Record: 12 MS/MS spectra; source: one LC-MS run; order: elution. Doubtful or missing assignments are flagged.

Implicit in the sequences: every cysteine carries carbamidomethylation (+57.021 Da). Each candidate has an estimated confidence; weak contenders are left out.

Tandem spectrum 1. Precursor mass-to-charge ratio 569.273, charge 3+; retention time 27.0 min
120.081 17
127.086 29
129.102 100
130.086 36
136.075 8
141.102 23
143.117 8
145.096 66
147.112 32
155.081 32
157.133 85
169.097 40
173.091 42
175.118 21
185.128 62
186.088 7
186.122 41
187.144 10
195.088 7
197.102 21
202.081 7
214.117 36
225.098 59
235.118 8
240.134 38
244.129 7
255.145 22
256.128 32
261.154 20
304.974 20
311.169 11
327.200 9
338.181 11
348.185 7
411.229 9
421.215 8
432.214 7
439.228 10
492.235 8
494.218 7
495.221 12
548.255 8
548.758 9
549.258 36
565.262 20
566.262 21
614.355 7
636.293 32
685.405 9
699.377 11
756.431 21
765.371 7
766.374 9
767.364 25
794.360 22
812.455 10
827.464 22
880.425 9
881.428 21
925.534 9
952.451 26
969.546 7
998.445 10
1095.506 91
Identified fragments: 129.102 [y1-18] | 1095.506 [y12] | 145.096 [a2] | 173.091 [b2] | 130.086 [y1-17] | 549.258 [y6] | 155.081 [b2-18] | 256.128 [b3-18] | 147.112 [y1] | 636.293 [y7] | 767.364 [y16^2] | 794.360 [y9] | 261.154 [y2] | 120.081 [immonium F] | 338.181 [int(LSH)] | 439.228 [int(TLSH)] | 998.445 [y11] | 548.758 [y12^2 iso1] | 492.235 [y5] | 548.255 [y12^2] | 244.129 [y2-17] | 348.185 [y3] | 202.081 [int(SGG)]
Assignment: ATTLSHPGFGTSGGSSNK [secure, 99%]
Bonds covered: 10 of 17 | Specificity: one end was not made by the enzyme

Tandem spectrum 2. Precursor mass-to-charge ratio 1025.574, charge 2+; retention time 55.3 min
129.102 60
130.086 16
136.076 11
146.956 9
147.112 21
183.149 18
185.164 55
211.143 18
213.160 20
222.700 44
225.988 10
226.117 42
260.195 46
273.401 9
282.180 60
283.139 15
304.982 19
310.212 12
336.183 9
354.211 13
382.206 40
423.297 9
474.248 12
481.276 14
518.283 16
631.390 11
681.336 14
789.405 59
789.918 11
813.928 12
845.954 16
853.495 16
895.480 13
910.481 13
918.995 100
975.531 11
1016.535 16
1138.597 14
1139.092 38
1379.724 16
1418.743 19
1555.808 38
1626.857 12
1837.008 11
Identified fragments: 918.995 [y16^2] | 282.180 [int(PLA)] | 129.102 [y1-18] | 185.164 [a2] | 260.195 [y2] | 1555.808 [y13] | 147.112 [y1] | 213.160 [b2] | 1418.743 [y12] | 211.143 [int(LP)] | 183.149 [int(LP-28)] | 130.086 [y1-17] | 518.283 [y4] | 681.336 [y5] | 895.480 [b16^2] | 910.481 [y16-17^2] | 813.928 [y14^2] | 1626.857 [y14] | 310.212 [b3] | 975.531 [y17^2] | 1837.008 [y16] | 136.076 [immonium Y] | 631.390 [b6] | 423.297 [b4]
Assignment: VLPLAHSQRPVGLYEELK via the M+1 peak [secure, 99%]
Bonds covered: 10 of 17

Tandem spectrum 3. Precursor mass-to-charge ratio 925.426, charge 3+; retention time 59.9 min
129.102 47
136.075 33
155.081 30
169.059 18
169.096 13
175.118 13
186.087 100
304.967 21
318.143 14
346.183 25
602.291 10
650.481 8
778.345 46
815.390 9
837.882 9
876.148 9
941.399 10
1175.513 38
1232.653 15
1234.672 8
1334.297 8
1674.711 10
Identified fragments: 186.087 [b2] | 778.345 [y7] | 1175.513 [y10] | 136.075 [immonium Y] | 155.081 [int(PG)] | 346.183 [y3] | 169.059 [b2-17] | 318.143 [int(PGY)] | 175.118 [y1] | 169.096 [int(PA)] | 941.399 [y8] | 602.291 [b6] | 837.882 [y15^2]
Assignment: GQVPGYPASQNPGMTLPHYPYGDGNR via the M+1 peak [probable, 90%]
Bonds covered: 8 of 25

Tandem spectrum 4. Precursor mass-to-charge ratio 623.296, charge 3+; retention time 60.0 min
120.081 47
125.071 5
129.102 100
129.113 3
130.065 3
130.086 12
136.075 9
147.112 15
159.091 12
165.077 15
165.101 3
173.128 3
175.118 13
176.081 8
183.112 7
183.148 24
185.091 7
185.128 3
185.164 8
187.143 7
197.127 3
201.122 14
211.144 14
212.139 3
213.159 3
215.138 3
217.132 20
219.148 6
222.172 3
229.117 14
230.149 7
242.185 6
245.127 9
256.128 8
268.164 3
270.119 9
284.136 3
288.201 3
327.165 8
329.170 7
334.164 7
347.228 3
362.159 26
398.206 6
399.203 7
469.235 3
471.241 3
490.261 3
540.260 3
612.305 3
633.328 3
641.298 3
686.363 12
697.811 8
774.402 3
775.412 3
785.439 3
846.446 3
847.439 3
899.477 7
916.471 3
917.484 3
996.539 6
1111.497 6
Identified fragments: 120.081 [immonium F] | 159.091 [immonium W] | 270.119 [y2] | 697.811 [y12^2] | 230.149 [b2] | 399.203 [b7-17^2] | 1111.497 [y10] | 212.139 [b2-18]
Assignment: TKPFPWGDGNHTLFHN [uncertain, 40%]

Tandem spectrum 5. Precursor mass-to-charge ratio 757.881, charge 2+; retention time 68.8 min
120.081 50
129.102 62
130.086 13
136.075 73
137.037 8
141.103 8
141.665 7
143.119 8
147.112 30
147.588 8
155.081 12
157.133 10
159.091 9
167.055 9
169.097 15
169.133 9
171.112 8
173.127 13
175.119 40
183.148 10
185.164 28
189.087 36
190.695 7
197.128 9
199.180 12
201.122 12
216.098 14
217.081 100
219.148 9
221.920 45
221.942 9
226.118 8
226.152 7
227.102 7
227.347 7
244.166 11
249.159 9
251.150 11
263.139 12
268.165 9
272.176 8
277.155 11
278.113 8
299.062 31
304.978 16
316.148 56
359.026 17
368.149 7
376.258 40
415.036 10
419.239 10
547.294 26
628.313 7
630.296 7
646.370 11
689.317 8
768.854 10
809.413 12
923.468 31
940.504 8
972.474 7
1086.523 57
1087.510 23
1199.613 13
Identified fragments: 217.081 [b2] | 136.075 [immonium Y] | 1086.523 [y8] | 316.148 [b3] | 120.081 [immonium F] | 189.087 [a2] | 923.468 [y7] | 547.294 [y4] | 1199.613 [y9] | 263.139 [y2] | 809.413 [y6] | 646.370 [y5] | 277.155 [int(IY)] | 419.239 [y3] | 249.159 [int(IY-28)] | 689.317 [b6-17] | 278.113 [int(YN)]
Assignment: SEVIYNYVQRPF [secure, 99%]
Bonds covered: 9 of 11 | Specificity: one end was not made by the enzyme

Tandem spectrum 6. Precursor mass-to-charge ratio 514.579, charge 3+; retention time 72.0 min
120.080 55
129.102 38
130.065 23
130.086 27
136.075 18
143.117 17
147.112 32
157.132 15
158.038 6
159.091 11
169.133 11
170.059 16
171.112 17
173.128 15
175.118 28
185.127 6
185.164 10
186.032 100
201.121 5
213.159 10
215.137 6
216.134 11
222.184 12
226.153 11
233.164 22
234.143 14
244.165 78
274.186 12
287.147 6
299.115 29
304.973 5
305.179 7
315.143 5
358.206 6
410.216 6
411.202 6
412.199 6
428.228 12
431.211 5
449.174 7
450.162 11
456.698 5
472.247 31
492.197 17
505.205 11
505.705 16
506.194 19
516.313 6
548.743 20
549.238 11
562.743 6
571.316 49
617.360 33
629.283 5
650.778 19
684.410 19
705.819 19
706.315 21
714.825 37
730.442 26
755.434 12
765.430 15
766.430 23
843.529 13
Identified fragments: 129.102 [y1-18] | 714.825 [y14^2] | 147.112 [y1] | 130.086 [y1-17] | 706.315 [y14-17^2] | 705.819 [y14-18^2] | 171.112 [b2] | 143.117 [a2] | 234.143 [y2] | 216.134 [y2-18] | 305.179 [y3] | 201.121 [y4-17^2]
Assignment: IGNTGGMLDNILASK with a calcium ion in place of two protons (+37.947 Da) (unlocalised) [uncertain, 40%]

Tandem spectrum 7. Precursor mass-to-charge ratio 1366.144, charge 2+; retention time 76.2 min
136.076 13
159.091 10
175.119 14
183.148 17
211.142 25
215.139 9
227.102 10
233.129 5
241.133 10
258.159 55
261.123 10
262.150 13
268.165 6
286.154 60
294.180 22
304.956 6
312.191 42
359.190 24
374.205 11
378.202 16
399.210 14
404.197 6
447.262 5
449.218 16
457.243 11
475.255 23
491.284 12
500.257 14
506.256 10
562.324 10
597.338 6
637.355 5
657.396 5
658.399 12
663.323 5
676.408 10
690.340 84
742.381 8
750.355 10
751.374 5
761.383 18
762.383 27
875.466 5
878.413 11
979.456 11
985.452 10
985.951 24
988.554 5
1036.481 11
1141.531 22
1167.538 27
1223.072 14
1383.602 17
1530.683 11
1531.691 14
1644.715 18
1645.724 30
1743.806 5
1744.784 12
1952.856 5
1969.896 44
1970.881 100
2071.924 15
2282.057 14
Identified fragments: 1970.881 [y17] | 286.154 [b2] | 258.159 [a2] | 312.191 [int(PLT)] | 1645.724 [y14] | 1167.538 [y10] | 211.142 [int(PL)] | 985.951 [y17^2] | 475.255 [int(YPLT)] | 1141.531 [y20^2] | 294.180 [int(PLT-18)] | 183.148 [int(PL-28)] | 1383.602 [y12] | 449.218 [b3] | 2071.924 [y18] | 1223.072 [y21^2] | 1531.691 [y13 iso1] | 2282.057 [y20] | 175.119 [y1] | 500.257 [y4] | 399.210 [y3] | 262.150 [y2] | 136.076 [immonium Y] | 1744.784 [y15] | 374.205 [int(YPL)] | 1530.683 [y13] | 1036.481 [y18^2] | 878.413 [y7] | 979.456 [y8] | 159.091 [immonium W] | 261.123 [int(YP)] | 750.355 [y6] | 227.102 [int(PE)] | 215.139 [int(LT)] | 742.381 [b6-18] | 233.129 [int(YP-28)] | 1952.856 [y17-18] | 637.355 [int(PLTPEV)] | 663.323 [y5]
Assignment: WVYPLTPEVN(+0.98)FTDSTTQSYTHSR via the M+1 peak [probable, 90%]
Bonds covered: 17 of 22

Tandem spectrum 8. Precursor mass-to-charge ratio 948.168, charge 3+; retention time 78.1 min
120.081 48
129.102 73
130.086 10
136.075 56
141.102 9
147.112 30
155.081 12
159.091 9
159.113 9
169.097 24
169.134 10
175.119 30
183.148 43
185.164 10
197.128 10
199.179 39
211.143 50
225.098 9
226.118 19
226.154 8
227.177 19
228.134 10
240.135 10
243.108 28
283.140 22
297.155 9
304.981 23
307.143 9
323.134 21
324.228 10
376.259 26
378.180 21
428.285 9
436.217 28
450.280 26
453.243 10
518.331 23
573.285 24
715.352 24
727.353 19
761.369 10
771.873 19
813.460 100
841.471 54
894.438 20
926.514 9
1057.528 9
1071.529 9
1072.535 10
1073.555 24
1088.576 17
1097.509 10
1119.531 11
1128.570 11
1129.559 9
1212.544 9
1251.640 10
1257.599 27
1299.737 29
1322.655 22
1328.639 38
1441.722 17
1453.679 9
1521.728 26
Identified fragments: 813.460 [y7] | 136.075 [immonium Y] | 120.081 [immonium F] | 175.119 [y1] | 1299.737 [y11] | 436.217 [b7-17^2] | 169.097 [b3-18^2] | 715.352 [b11^2] | 771.873 [b12^2] | 324.228 [int(LPL)] | 226.154 [b2]
Assignment: KPEKEEFFHQELPLYIPPPIFSR via the M+1 peak [outside chance, 35%]

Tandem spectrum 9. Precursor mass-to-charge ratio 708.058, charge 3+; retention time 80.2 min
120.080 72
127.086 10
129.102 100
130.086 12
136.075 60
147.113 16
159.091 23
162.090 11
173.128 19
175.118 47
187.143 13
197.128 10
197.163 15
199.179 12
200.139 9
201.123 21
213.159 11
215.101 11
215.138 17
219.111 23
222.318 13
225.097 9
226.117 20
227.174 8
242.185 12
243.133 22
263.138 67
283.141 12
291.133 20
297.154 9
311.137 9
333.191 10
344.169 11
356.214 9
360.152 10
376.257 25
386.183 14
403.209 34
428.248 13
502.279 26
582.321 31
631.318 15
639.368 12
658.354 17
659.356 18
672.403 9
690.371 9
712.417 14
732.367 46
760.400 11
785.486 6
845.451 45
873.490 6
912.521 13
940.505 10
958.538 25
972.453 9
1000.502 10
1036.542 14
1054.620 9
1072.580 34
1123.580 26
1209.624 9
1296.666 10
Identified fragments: 175.118 [y1] | 732.367 [y6] | 845.451 [y7] | 403.209 [y3] | 1072.580 [y9] | 582.321 [b10^2] | 502.279 [y4] | 958.538 [y8] | 243.133 [y4-17^2] | 631.318 [y5] | 712.417 [b6] | 386.183 [y3-17] | 242.185 [b2] | 1296.666 [y11] | 940.505 [y16^2] | 1209.624 [y10] | 356.214 [int(LEI)]
Assignment: KLEILDISHNLLTEVPMR via the M+1 peak [secure, 99%]
Bonds covered: 12 of 17

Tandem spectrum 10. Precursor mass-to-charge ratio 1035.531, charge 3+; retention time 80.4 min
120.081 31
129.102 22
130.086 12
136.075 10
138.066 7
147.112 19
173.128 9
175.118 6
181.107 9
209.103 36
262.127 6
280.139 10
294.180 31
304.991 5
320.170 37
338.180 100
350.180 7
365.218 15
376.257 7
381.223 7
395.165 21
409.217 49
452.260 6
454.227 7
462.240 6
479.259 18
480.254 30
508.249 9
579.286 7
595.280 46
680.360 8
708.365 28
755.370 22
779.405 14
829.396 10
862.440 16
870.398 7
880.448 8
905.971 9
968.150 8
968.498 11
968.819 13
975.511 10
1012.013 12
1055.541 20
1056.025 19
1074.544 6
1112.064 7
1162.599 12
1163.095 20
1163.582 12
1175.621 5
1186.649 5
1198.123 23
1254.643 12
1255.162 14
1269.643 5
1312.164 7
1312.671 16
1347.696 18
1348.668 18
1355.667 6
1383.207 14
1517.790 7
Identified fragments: 338.180 [b3] | 409.217 [b4] | 595.280 [b6] | 320.170 [b3-18] | 209.103 [int(HA)] | 294.180 [y2] | 120.081 [immonium F] | 480.254 [b5] | 708.365 [b7] | 1198.123 [y21^2] | 755.370 [y6] | 129.102 [y1-18] | 395.165 [int(HAAD)] | 1163.095 [y20^2 iso1] | 1055.541 [y18^2] | 147.112 [y1] | 479.259 [y4] | 1347.696 [y24^2] | 862.440 [b9-18] | 1312.671 [b24^2] | 365.218 [y3] | 1383.207 [y25^2] | 779.405 [b8] | 1012.013 [y17^2] | 1254.643 [y22^2] | 1162.599 [y20^2] | 130.086 [y1-17] | 136.075 [immonium Y] | 280.139 [int(HAA)] | 975.511 [b10-18] | 181.107 [int(HA-28)] | 905.971 [y15^2] | 173.128 [a2] | 880.448 [b9] | 381.223 [a4] | 870.398 [y7] | 1112.064 [y19^2] | 1312.164 [y23^2] | 452.260 [a5] | 462.240 [b5-18]
Assignment: SLHAADIATISPDQVRPIAYIDFENAFK via the M+2 peak [secure, 99%]
Bonds covered: 16 of 27

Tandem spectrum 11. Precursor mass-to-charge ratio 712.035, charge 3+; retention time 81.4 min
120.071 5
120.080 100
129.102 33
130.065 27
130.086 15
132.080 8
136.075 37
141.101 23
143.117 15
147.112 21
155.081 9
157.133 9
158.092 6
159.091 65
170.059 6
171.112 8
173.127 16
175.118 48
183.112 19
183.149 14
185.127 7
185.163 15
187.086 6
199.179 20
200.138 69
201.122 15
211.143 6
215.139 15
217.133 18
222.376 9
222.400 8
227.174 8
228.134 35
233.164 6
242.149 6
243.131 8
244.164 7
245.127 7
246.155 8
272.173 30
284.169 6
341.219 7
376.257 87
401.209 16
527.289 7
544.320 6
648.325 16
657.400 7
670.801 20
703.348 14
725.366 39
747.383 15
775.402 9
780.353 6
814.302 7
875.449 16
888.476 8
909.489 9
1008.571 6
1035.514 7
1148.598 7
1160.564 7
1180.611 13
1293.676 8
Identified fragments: 200.138 [a2] | 159.091 [immonium W] | 725.366 [y6] | 228.134 [b2] | 129.102 [y1-18] | 147.112 [y1] | 130.086 [y1-17] | 1180.611 [y11] | 909.489 [y8] | 1293.676 [y12] | 341.219 [b3] | 1008.571 [y9] | 284.169 [y2]
Assignment: NLLENAWLN(+0.98)GVALPTWGHK [favoured, 75%]

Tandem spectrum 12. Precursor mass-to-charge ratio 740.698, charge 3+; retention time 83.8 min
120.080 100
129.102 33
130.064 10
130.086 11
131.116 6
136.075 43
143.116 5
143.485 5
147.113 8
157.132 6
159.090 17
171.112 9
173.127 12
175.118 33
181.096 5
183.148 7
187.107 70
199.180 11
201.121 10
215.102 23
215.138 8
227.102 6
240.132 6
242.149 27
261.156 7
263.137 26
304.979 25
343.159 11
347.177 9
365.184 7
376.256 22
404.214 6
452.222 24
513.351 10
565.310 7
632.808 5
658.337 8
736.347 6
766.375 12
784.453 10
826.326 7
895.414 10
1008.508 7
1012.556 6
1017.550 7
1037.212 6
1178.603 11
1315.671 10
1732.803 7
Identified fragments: 120.080 [immonium F] | 187.107 [a2] | 136.075 [immonium Y] | 175.118 [y1] | 452.222 [y4] | 215.102 [b2] | 159.090 [immonium W] | 173.127 [int(SI-28)] | 766.375 [y7] | 1178.603 [y11] | 343.159 [b3] | 201.121 [int(SI)] | 895.414 [y8] | 1315.671 [y12] | 171.112 [int(GL)] | 658.337 [y12^2] | 1008.508 [y9] | 565.310 [y5] | 143.116 [int(GL-28)]
Assignment: DVQWEFVHGLLENSIYGGR via the M+1 peak [secure, 99%]
Bonds covered: 10 of 18

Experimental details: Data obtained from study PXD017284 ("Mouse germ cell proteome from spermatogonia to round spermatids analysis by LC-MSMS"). The material is from Mus musculus. Recorded for this sample: material: male germ cells; fraction: fraction 4. For digestion, trypsin was used. Fragment spectra were generated by HCD and measured on Q Exactive HF.